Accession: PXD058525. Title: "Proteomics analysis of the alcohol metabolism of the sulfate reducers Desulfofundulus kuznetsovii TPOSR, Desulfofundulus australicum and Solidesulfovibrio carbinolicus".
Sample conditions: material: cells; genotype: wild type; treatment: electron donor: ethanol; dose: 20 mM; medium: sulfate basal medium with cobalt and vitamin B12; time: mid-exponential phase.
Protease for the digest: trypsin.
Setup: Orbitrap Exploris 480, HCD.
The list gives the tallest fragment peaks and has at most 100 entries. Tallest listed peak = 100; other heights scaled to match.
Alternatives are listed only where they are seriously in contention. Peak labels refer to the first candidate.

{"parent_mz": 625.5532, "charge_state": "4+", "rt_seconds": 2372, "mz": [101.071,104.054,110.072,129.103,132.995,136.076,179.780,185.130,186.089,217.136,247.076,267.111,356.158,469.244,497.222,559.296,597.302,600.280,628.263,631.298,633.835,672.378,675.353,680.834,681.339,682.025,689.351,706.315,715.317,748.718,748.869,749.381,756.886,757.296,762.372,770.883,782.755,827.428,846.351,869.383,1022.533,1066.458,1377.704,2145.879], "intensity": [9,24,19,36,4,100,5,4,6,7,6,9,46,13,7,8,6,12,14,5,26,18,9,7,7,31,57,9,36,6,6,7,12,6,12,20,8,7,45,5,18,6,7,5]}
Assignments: 356.16 y3, 469.24 y4, 600.28 y5, 715.32 y6, 846.35 y7, 185.13 b2, 559.30 b5, 672.38 b6, 1377.70 b12, 689.35 b12 2+, 770.88 b13 2+, 827.43 b14 2+, 680.83 b12-NH3 2+, 762.37 b13-NH3 2+, 186.09 GQ internal, 247.08 DM internal, 267.11 HE internal, 497.22 DMIH internal, 101.07 Imm-Q, 104.05 Imm-M, 110.07 Imm-H, 136.08 Imm-Y, 681.34 b12-NH3 2+ 13C
Match: LAKDMLKNDYGQYLMDMIHEA (prob. 99%)
Molecular formula: C109H171N27O34S3 | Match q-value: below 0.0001 | Protein match: Glucose-1-phosphate thymidylyltransferase (rfbA, A0A4P6HIC6) | Residues: 269-289 | Order not shown by the fragments: L1-A2, K3-M5, K7-Q12, H19-A21